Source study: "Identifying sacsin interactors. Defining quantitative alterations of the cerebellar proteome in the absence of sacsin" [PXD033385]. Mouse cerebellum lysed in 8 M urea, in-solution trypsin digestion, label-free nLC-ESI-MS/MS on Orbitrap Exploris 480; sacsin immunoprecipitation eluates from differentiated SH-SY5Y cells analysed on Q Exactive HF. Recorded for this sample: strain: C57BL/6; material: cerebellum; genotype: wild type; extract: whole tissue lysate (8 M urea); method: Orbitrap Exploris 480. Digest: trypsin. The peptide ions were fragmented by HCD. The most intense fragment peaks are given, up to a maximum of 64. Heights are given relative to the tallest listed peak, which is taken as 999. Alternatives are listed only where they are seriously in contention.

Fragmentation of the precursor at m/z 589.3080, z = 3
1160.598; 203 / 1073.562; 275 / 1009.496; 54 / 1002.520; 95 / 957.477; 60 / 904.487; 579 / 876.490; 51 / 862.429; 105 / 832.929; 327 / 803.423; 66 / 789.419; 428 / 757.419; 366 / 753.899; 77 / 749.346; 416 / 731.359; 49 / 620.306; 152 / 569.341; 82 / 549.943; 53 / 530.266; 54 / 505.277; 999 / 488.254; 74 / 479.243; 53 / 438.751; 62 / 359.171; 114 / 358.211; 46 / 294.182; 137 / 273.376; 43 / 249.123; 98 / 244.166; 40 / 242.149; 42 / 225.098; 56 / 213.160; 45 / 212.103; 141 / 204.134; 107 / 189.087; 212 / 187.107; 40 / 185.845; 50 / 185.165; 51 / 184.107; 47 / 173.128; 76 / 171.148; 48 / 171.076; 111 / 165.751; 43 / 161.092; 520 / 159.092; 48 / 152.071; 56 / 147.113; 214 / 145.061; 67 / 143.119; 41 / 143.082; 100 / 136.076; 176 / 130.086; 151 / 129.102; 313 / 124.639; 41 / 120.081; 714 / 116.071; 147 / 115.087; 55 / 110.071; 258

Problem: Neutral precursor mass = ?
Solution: 1764.902 Da, i.e. (m/z − 1.00728) × 3.

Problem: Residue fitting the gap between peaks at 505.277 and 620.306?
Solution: It works out to 115.029, which fits aspartate (D) (residue mass 115.027).

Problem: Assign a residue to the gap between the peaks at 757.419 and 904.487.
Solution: Spacing 147.068 -> phenylalanine (F), residue mass 147.068.

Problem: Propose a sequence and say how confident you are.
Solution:
1. TSALRLDFIEDPNFK (99%)

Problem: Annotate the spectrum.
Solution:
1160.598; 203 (none) / 1073.562; 275 (none) / 1009.496; 54 (y8) / 1002.520; 95 (none) / 957.477; 60 (none) / 904.487; 579 (b8) / 876.490; 51 (a8) / 862.429; 105 (y7) / 832.929; 327 (y14++) / 803.423; 66 (none) / 789.419; 428 (y13++) / 757.419; 366 (b7) / 753.899; 77 (y12++) / 749.346; 416 (y6) / 731.359; 49 (none) / 620.306; 152 (y5) / 569.341; 82 (none) / 549.943; 53 (none) / 530.266; 54 (none) / 505.277; 999 (y4) / 488.254; 74 (y4-NH3) / 479.243; 53 (none) / 438.751; 62 (none) / 359.171; 114 (int PNF) / 358.211; 46 (none) / 294.182; 137 (y2) / 273.376; 43 (none) / 249.123; 98 (none) / 244.166; 40 (none) / 242.149; 42 (none) / 225.098; 56 (none) / 213.160; 45 (none) / 212.103; 141 (int PN) / 204.134; 107 (none) / 189.087; 212 (b2) / 187.107; 40 (none) / 185.845; 50 (none) / 185.165; 51 (none) / 184.107; 47 (int PN-CO) / 173.128; 76 (none) / 171.148; 48 (none) / 171.076; 111 (b2-H2O) / 165.751; 43 (none) / 161.092; 520 (a2) / 159.092; 48 (none) / 152.071; 56 (none) / 147.113; 214 (y1) / 145.061; 67 (none) / 143.119; 41 (none) / 143.082; 100 (none) / 136.076; 176 (none) / 130.086; 151 (y1-NH3) / 129.102; 313 (y1-H2O) / 124.639; 41 (none) / 120.081; 714 (immonium F) / 116.071; 147 (none) / 115.087; 55 (none) / 110.071; 258 (none)